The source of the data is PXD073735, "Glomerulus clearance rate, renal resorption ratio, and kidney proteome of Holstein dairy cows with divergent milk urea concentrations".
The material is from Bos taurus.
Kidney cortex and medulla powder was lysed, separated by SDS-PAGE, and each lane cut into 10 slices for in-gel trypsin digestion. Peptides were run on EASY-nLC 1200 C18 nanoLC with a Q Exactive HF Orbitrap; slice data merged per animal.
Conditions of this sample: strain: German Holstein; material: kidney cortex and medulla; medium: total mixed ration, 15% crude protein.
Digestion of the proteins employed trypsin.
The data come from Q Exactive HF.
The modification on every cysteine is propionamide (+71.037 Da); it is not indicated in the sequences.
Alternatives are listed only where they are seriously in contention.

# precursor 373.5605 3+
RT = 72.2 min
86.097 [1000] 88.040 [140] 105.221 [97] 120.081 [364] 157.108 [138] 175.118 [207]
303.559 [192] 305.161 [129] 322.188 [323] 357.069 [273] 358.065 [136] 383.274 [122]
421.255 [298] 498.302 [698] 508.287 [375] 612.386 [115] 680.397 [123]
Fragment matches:
y1+ +R 175.118
y2+ +F 322.188
y3+ +V 421.255
y4+ +S 508.287
b3+ +RLL 383.274
b4+ +D 498.302
y1-H2O+ 157.108
y2-NH3+ 305.161
imm L/I 86.097
imm D 88.040
imm F 120.081
Candidates:
* RLLDLSVFR, confident
Modified residues: none | Chemical formula: C51H87N15O13 | Monoisotopic mass: 1117.6608 Da | Backbone bonds with an ion: 6 of 8 | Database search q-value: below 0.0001 | Residues the ladder does not order: R1-L3